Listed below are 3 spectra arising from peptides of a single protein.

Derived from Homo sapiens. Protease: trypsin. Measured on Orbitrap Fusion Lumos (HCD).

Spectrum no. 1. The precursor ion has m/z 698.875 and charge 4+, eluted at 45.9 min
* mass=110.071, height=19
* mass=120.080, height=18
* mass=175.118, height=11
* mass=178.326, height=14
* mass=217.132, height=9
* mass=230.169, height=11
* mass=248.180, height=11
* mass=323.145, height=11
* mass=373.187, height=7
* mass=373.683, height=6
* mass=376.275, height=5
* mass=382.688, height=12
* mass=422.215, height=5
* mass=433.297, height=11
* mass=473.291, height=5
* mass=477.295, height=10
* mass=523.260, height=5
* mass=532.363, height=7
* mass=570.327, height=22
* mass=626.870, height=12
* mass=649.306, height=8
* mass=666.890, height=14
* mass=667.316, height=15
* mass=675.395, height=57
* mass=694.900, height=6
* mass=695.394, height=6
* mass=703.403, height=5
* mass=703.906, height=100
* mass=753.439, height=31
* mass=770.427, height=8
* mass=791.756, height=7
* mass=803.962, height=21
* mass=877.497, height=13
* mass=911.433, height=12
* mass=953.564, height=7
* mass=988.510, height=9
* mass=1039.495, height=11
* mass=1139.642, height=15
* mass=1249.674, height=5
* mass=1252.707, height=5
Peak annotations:
175.118 y1 +R
477.295 y7^2+
1139.642 y9 +GE
570.327 y9^2+
626.870 y10^2+ +L
675.395 y11^2+ +P
703.906 y12^2+ +G
753.439 y13^2+ +V
803.962 y14^2+ +T
877.497 y15^2+ +F
323.145 b3 +GQH
422.215 b4 +V
523.260 b5 +T
667.316 b7 +GS
382.688 b8^2+ +P
911.433 b9 +F
1039.495 b10 +Q
694.900 y12-H2O^2+
695.394 y12-NH3^2+
649.306 b7-H2O
373.683 b8-H2O^2+
373.187 int(PFQ)
110.071 imm. H
120.080 imm. F
230.169 tag ion
Candidates, best first:
  GQHVTGSPFQFTVGPLGEGGAHK(tmt)VR [99%]

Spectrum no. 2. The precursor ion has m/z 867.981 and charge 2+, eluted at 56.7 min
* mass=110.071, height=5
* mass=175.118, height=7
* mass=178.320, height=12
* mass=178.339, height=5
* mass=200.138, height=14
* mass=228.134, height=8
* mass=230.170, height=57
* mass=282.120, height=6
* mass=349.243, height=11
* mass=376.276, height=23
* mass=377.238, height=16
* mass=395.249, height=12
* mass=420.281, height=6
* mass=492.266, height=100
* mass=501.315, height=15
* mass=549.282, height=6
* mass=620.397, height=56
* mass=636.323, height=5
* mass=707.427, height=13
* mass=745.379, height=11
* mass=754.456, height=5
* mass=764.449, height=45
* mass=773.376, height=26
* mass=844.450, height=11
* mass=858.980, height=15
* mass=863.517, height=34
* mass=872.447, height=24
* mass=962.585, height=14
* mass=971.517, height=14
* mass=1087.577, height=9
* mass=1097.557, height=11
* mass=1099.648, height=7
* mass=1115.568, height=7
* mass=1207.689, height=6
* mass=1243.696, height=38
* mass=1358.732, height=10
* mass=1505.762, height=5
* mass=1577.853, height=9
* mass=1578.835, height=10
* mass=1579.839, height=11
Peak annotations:
376.276 y1 +K(tmt)
620.397 y3 +PF
707.427 y4 +S
764.449 y5 +G
863.517 y6 +V
962.585 y7 +V
1099.648 y8 +H
1243.696 y10 +GS
1358.732 y11 +N(deam)
377.238 b1 +(tmt)-F
492.266 b2 +N(deam)
549.282 b3 +G
636.323 b4 +S
773.376 b5 +H
872.447 b6 +V
971.517 b7 +V
1115.568 b9 +GS
1097.557 b9-H2O
349.243 a1
745.379 a5
844.450 a6
1087.577 a9
858.980 parent-H2O^2+
282.120 int(GSH)
110.071 imm. H
230.170 tag ion
Candidates, best first:
  (tmt)-FN(deam)GSHVVGSPFK(tmt) [99%]

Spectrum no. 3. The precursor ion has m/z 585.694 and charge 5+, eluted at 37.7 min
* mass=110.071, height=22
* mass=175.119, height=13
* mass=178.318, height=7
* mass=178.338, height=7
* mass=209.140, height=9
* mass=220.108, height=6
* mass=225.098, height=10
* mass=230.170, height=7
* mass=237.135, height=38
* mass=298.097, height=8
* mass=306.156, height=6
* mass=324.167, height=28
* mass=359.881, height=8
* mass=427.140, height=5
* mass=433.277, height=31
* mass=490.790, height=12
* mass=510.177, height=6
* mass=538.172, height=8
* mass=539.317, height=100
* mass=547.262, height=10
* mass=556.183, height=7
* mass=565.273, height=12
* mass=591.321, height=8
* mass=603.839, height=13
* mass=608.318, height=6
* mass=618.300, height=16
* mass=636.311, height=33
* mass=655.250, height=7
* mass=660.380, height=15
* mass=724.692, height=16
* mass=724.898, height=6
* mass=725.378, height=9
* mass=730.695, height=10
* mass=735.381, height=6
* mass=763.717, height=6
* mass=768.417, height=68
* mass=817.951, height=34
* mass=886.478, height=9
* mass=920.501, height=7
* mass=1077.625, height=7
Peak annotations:
175.119 y1 +R
433.277 y5^2+
490.790 y6^2+ +D
1077.625 y7 +P
539.317 y7^2+
359.881 y7^3+
603.839 y8^2+ +E
660.380 y9^2+ +L
724.898 y10^2+ +E
768.417 y11^2+ +S
817.951 y12^2+ +V
886.478 y13^2+ +H
591.321 y13^3+
730.695 y16^3+ +EEC(cam)
763.717 y17^3+ +V
237.135 b2 +VH
324.167 b3 +S
565.273 b6 +PSG
636.311 b7 +A
735.381 b8 +V
306.156 b3-H2O
547.262 b6-H2O
618.300 b7-H2O
209.140 a2
608.318 a7
225.098 int(HS)
298.097 int(C(cam)H)
427.140 int(EC(cam)H)
556.183 int(EEC(cam)H)
110.071 imm. H
230.170 tag ion
Candidates, best first:
  VHSPSGAVEEC(cam)HVSELEPDK(tmt)YAVR [99%]

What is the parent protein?
Filamin-B (FLNB, O75369).